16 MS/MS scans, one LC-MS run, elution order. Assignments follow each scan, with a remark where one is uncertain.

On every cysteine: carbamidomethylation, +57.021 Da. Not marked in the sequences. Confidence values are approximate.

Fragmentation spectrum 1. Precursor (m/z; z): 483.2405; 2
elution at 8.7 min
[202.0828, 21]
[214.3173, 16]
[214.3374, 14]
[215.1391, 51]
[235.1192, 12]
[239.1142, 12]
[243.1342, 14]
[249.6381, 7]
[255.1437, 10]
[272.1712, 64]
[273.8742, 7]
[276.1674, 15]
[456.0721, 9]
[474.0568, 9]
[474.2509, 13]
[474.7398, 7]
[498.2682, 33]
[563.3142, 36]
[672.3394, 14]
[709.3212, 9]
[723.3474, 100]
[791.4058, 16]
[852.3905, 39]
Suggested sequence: IECSK[+72.0211]TR
Estimated probability: 0.90
PTMs: lactylation on K5; Calculated monoisotopic mass: 964.4648 Da; Error: +1.7 ppm; Bond coverage: 4 of 6; From protein: ESF1 homolog (ESF1, Q9H501); Stretches of unproven order: S4-K5, T6-R7
Fragment matches: a(2) 215.14, b(2) 243.13, y(2) 276.17, y(4) 563.31, y(5) 723.35, y(6) 852.39

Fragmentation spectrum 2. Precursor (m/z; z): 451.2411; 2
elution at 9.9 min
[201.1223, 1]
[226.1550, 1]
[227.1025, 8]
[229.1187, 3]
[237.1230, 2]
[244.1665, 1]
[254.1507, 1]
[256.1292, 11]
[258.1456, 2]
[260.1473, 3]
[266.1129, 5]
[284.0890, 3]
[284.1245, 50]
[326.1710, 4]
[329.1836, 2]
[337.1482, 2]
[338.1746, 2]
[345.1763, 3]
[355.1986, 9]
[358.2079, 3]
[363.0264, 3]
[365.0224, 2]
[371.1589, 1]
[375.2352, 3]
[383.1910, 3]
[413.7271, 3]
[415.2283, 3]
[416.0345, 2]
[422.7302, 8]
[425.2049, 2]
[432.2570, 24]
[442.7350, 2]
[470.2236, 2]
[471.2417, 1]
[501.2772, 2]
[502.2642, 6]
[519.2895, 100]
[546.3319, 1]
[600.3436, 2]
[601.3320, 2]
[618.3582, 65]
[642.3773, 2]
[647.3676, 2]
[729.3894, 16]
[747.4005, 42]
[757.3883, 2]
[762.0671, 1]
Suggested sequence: GPEVSGK[+72.0211]R
Estimated probability: 0.75
Fragment matches: internal EV-CO 201.12, internal PE 227.10, internal EV 229.12, a(3) 256.13, internal GK[+72.0211] 258.15, y(4)^2 260.15, b(3)-H2O 266.11, b(3) 284.12, internal PEV 326.17, internal SGK[+72.0211] 345.18, a(4) 355.20, y(2)-NH3 358.21, y(2) 375.24, b(4) 383.19, y(7)-H2O^2 413.73, y(3)-NH3 415.23, y(7)^2 422.73, y(3) 432.26, b(5) 470.22, y(4)-H2O 501.28, y(4)-NH3 502.26, y(4) 519.29, y(5)-H2O 600.34, y(5)-NH3 601.33, y(5) 618.36, y(6)-H2O 729.39, y(6) 747.40

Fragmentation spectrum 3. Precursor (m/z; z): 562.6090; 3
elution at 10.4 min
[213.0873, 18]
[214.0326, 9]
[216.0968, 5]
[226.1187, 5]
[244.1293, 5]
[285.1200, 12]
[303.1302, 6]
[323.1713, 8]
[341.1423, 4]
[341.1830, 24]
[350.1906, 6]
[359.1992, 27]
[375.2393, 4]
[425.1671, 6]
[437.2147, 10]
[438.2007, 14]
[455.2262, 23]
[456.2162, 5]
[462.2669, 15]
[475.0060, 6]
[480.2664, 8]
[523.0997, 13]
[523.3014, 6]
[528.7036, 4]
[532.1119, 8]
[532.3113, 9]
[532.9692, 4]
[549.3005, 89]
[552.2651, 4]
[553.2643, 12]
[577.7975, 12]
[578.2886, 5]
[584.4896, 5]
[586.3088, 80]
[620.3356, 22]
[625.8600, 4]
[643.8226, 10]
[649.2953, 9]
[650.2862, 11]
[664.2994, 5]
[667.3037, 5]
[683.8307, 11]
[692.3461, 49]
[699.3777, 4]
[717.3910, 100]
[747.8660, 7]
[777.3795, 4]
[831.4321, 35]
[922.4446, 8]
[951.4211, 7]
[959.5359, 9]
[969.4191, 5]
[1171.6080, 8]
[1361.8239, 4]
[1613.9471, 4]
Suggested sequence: SSQPDPDKNPASSK[+72.0211]R
Estimated probability: 0.75
Fragment matches: internal PD 213.09, internal SQ 216.10, internal QP 226.12, internal DK 244.13, b(3)-H2O 285.12, b(3) 303.13, internal PDK 341.18, y(6)-H2O^2 350.19, y(6)^2 359.20, y(2) 375.24, internal PDPD 425.17, internal QPDP 438.20, internal PDKN 455.23, y(3) 462.27, y(8)^2 480.27, y(4) 549.30, internal PDPDK 553.26, y(10)-NH3^2 577.80, y(10)^2 586.31, y(5) 620.34, y(11)^2 643.82, internal PDPDKN 667.30, y(12)-NH3^2 683.83, y(12)^2 692.35, y(6)-H2O 699.38, y(6) 717.39, y(13)-NH3^2 747.87, y(7) 831.43, b(9)-H2O 951.42, y(8) 959.54, b(9) 969.42, y(10) 1171.61

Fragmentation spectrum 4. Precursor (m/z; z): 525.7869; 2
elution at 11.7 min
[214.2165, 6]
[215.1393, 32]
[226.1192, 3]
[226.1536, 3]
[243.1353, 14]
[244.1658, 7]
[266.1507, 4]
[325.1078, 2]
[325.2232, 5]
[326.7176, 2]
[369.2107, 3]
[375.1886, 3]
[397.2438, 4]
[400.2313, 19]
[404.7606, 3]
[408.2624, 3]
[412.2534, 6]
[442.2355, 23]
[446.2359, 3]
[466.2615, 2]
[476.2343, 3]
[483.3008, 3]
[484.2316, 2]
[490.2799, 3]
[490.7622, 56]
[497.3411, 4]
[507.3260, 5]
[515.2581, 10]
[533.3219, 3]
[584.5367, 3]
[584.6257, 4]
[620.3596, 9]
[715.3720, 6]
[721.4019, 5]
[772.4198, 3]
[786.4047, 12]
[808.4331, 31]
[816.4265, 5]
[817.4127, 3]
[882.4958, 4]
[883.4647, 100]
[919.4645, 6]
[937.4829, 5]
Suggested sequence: LESTSSK[+72.0211]VK
Estimated probability: 0.75
Close rivals: LESTSSKVK[+72.0211] [0.15]
The site of the modification is ambiguous.
From protein: E3 ubiquitin-protein ligase RBBP6 (RBBP6, Q7Z6E9)
Fragment matches, assuming the first: a(2) 215.14, b(2) 243.14, internal TSSK[+72.0211] 476.23, y(4) 533.32, y(5) 620.36, y(6) 721.40, y(7) 808.43, y(8)-H2O 919.46, y(8) 937.48

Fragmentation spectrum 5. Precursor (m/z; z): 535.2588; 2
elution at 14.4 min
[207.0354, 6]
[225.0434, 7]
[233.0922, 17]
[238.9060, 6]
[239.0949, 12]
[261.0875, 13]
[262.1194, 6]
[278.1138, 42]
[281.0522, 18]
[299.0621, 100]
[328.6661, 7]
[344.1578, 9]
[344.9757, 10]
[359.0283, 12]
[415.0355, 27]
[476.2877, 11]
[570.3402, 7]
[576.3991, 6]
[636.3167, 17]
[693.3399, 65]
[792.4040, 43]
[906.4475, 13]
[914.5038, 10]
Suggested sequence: YNVGCTK[+72.0211]R
Estimated probability: 0.90
PTMs: lactylation on K7; Calculated monoisotopic mass: 1068.5022 Da; Error: +0.8 ppm; Bond coverage: 5 of 7; From protein: Polyhomeotic-like protein 2 (PHC2, Q8IXK0); Stretches of unproven order: T6-R8
Fragment matches: b(2)-NH3 261.09, b(2) 278.11, y(3) 476.29, y(4) 636.32, y(5) 693.34, y(6) 792.40, y(7) 906.45

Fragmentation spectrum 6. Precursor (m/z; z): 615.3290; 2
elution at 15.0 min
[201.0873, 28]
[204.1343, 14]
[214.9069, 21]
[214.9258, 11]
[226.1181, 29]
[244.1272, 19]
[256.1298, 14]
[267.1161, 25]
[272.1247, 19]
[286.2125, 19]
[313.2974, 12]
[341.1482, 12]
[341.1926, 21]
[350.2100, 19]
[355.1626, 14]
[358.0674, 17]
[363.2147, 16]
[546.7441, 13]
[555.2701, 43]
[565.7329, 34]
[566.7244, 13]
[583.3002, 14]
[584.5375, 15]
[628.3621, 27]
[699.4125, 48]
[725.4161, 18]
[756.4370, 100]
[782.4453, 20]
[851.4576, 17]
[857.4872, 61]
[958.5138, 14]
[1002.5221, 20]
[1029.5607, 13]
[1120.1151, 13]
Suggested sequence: EAATTGPQVK[+72.0211]R
Estimated probability: 0.75
Fragment matches: b(2) 201.09, internal PQ 226.12, a(3) 244.13, internal TGP 256.13, b(3) 272.12, y(5)^2 350.21, b(4)-H2O 355.16, y(5) 699.41, y(6) 756.44, y(7) 857.49, y(8) 958.51, y(9) 1029.56

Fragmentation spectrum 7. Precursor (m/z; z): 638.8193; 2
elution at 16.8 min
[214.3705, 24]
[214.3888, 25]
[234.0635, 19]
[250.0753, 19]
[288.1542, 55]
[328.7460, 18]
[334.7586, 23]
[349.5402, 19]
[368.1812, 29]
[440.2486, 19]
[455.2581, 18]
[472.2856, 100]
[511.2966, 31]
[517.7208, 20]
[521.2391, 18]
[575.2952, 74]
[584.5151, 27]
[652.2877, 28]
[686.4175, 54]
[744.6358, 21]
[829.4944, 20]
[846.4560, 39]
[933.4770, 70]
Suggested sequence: ASGQSCTLPK[+72.0211]R
Estimated probability: 0.40
Fragment matches: y(3)-NH3 455.26, y(3) 472.29, y(5) 686.42, y(6) 846.46, y(7) 933.48

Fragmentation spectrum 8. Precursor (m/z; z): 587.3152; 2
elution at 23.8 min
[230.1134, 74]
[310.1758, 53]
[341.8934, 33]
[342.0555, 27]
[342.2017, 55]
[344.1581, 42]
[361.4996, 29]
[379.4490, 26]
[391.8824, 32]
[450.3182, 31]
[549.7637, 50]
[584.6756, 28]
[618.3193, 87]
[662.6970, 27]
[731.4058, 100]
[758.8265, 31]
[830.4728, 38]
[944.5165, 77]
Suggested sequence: TQNVLGEK[+72.0211]GR
Estimated probability: 0.40
Fragment matches: b(2) 230.11, b(3) 344.16, y(5) 618.32, y(6) 731.41, y(7) 830.47, y(8) 944.52

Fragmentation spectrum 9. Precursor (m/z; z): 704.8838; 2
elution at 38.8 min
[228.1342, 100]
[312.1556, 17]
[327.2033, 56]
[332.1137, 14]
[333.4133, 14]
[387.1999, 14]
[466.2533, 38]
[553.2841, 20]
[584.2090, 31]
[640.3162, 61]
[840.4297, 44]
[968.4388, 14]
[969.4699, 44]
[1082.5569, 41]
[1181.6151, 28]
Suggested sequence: LNVLEK[+72.0211]SSPGHR
Estimated probability: 0.75
Fragment matches: b(2) 228.13, b(3) 327.20, y(4) 466.25, y(5) 553.28, y(6) 640.32, y(7) 840.43, y(8) 969.47, y(9) 1082.56, y(10) 1181.62

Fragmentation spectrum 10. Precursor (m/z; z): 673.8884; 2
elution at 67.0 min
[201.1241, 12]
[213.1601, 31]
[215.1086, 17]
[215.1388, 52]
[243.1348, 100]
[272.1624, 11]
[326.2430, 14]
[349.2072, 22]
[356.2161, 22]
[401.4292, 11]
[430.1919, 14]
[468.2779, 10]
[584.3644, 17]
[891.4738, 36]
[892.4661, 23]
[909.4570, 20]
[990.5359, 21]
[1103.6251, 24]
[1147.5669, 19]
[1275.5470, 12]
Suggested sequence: LELVDNK[+72.0211]ITTK at M+1
Estimated probability: 0.40
Fragment matches: internal LV 213.16, a(2) 215.14, b(2) 243.13, y(3) 349.21, b(3) 356.22, internal DNK[+72.0211] 430.19, y(7) 891.47, y(8) 990.54, y(9) 1103.63

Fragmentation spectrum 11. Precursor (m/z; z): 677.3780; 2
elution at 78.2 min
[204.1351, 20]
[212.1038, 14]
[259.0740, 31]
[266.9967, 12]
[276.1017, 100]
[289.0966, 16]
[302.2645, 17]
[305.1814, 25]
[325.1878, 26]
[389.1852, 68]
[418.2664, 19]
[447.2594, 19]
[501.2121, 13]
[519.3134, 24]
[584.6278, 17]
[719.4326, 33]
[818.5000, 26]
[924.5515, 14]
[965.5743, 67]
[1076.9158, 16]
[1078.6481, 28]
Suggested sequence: M[+15.9949]QIFVK[+72.0211]TLTGK
Estimated probability: 0.75
Fragment matches: y(2) 204.14, b(2)-CH4SO 212.10, b(2)-NH3 259.07, b(2) 276.10, y(3) 305.18, b(3)-CH4SO 325.19, b(3) 389.19, y(4) 418.27, internal FVK[+72.0211] 447.26, y(5) 519.31, y(6) 719.43, y(7) 818.50, y(8) 965.57, y(9) 1078.65

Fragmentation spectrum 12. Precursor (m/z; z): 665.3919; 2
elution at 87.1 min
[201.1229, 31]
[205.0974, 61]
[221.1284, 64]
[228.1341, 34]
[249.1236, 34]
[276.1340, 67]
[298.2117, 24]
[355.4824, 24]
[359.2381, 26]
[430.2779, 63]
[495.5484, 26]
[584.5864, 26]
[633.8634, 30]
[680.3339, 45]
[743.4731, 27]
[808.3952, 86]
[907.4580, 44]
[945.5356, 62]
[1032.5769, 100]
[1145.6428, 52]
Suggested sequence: LALSSDK[+72.0211]IAALR
Estimated probability: 0.90
PTMs: lactylation on K7; Calculated monoisotopic mass: 1328.7664 Da; Error: +2.2 ppm; Bond coverage: 6 of 11; From protein: COMM domain-containing protein 8 (COMMD8, Q9NX08); Stretches of unproven order: L1-A2, S5-D6, K7-I8, A10-R12
Fragment matches: b(3) 298.21, y(3) 359.24, y(4) 430.28, y(6) 743.47, y(8) 945.54, y(9) 1032.58, y(10) 1145.64

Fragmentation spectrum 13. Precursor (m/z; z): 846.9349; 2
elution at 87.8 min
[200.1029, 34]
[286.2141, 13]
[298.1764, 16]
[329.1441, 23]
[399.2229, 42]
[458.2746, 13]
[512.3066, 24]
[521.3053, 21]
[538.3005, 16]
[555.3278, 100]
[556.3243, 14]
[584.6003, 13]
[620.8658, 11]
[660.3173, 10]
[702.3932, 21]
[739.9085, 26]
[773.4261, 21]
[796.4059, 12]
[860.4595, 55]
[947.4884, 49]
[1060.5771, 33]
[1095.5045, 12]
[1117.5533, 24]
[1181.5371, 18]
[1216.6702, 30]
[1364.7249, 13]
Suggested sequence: TPK[+72.0211]ISM[+15.9949]PDVDFNLK
Estimated probability: 0.40
Fragment matches: b(3) 399.22, b(4) 512.31, y(4) 521.31, b(11)^2 660.32, y(13)^2 796.41, y(8) 947.49, y(10)-CH4SO 1117.55, y(10) 1181.54

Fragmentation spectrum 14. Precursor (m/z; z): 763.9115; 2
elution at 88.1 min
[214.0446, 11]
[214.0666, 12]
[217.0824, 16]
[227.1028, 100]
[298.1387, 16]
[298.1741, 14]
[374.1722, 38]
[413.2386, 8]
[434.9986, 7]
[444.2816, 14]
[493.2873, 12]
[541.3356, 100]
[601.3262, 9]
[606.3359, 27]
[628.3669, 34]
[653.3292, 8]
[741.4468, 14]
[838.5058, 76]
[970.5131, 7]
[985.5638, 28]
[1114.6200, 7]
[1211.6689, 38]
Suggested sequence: ESVPEFPLSPPK[+72.0211]K
Estimated probability: 0.70
Fragment matches: b(2) 217.08, internal PE 227.10, b(3)-H2O 298.14, internal PK[+72.0211] 298.17, internal PEF 374.17, y(3) 444.28, y(8)^2 493.29, y(4) 541.34, y(10)^2 606.34, y(5) 628.37, y(6) 741.45, y(7) 838.51, y(8) 985.56, y(9) 1114.62, y(10) 1211.67

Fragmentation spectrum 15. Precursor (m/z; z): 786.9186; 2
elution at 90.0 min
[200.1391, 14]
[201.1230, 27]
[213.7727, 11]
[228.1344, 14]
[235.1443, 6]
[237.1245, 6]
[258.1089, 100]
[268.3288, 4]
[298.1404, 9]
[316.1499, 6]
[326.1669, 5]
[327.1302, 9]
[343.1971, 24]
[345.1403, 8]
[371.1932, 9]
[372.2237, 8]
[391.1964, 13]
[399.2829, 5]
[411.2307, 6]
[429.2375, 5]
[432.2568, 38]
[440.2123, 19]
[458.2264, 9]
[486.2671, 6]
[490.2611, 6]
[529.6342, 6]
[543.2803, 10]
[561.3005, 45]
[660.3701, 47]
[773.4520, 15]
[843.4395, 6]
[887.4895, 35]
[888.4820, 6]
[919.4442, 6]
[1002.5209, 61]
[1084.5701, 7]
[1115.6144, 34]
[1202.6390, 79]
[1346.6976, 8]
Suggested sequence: AADISLDNLVEGK[+72.0211]R
Estimated probability: 0.75
Fragment matches: internal NL-CO 200.14, internal IS 201.12, internal NL 228.13, b(3) 258.11, internal DIS-H2O 298.14, internal DIS 316.15, a(4) 343.20, b(4) 371.19, internal DISL 429.24, y(3) 432.26, b(5)-H2O 440.21, b(5) 458.23, y(4) 561.30, y(5) 660.37, y(6) 773.45, y(7) 887.49, y(8) 1002.52, y(9) 1115.61, y(10) 1202.64

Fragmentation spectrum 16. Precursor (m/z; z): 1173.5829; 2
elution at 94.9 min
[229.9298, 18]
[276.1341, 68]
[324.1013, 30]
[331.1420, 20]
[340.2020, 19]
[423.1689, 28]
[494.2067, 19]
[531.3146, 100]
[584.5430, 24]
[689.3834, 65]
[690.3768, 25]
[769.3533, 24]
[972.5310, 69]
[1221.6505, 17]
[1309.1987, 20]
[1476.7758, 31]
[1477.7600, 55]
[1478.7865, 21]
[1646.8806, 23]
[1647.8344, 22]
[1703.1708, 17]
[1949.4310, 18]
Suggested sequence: FQYCVAVGAQ[+0.9840]TFPSVSAPSK[+72.0211]K at M+1
Estimated probability: 0.35
Fragment matches: b(2) 276.13, internal YC 324.10, internal CVA 331.14, internal YCV 423.17, internal YCVA 494.21, y(4) 531.31, y(6) 689.38, y(9) 972.53, y(14) 1477.76, y(16) 1647.83

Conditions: Sample origin: Homo sapiens. HepG2 cell lysates were digested in solution with trypsin. Peptides were enriched with pan anti-Kla or pan anti-Kac antibody beads in NETN buffer, eluted with 0.1% TFA, and analysed label-free on a Q Exactive HF. The sample: strain: HepG2; material: cells; health: hepatoblastoma; genotype: SIRT1 knockout; extract: lysine lactylation peptide enrichment (pan anti-Kla). The sample was digested using trypsin. Acquired on Q Exactive HF with HCD.